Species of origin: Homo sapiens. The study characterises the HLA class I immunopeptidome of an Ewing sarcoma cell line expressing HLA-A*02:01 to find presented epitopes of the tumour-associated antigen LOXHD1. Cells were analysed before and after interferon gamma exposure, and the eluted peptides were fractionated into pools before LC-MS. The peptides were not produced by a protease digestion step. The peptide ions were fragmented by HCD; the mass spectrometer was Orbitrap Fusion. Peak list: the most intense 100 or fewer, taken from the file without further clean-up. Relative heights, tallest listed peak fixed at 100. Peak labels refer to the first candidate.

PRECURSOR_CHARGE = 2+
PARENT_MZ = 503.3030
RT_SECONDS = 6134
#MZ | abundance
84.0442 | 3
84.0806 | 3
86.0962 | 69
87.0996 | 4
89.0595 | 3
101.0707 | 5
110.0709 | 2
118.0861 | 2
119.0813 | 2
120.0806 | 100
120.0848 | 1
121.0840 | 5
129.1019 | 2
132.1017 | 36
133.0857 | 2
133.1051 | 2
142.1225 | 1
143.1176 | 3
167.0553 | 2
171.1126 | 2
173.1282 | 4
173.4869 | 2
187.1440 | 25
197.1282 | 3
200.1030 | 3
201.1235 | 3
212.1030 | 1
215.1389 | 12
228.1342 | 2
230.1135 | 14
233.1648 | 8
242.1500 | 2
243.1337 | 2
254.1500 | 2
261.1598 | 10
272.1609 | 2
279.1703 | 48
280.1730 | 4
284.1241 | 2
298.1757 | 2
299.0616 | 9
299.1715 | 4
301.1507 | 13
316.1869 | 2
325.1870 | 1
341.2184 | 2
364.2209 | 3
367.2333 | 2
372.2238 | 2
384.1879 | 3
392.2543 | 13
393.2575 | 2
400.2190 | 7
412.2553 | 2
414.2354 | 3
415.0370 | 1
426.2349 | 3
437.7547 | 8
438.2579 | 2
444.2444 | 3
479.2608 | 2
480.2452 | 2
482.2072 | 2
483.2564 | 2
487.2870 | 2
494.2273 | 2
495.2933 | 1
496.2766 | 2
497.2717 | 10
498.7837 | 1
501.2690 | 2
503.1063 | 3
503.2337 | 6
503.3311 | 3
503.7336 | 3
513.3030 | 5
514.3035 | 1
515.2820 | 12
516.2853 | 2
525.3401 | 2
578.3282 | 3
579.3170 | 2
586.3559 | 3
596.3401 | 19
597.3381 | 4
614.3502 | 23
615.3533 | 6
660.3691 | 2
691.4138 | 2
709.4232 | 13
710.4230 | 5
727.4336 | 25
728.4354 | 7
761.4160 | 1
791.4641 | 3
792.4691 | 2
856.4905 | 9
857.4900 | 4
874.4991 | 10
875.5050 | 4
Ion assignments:
132.1017	y1
279.1703	y2
392.2543	y3
791.4641	y7
215.1389	b2
316.1869	b3
444.2444	b4
515.2820	b5
614.3502	b6
727.4336	b7
874.4991	b8
261.1598	y2-H2O
197.1282	b2-H2O
298.1757	b3-H2O
426.2349	b4-H2O
497.2717	b5-H2O
596.3401	b6-H2O
709.4232	b7-H2O
856.4905	b8-H2O
187.1440	a2
487.2870	a5
586.3559	a6
143.1176	internal AV-CO
171.1126	internal AV
200.1030	internal QA
212.1030	internal TQ-H2O
230.1135	internal TQ
299.1715	internal QAV
301.1507	internal TQA
400.2190	internal TQAV
412.2553	internal QAVI
414.2354	internal ITQA
84.0442	imm(Q-NH3)
86.0962	imm(L/I)
101.0707	imm(Q)
120.0806	imm(F)
87.0996	imm(L/I) M+1
121.0840	imm(F) M+1
133.1051	y1 M+1
280.1730	y2 M+1
393.2575	y3 M+1
516.2853	b5 M+1
597.3381	b6-H2O M+1
615.3533	b6 M+1
710.4230	b7-H2O M+1
728.4354	b7 M+1
792.4691	y7 M+1
857.4900	b8-H2O M+1
875.5050	b8 M+1
Peptide: TITQAVIFI
Estimated probability: 0.50
Other contenders: TITQAVIFL - 0.50
The I/L forms fit the peaks equally well.
Observed mass: 1004.591 Da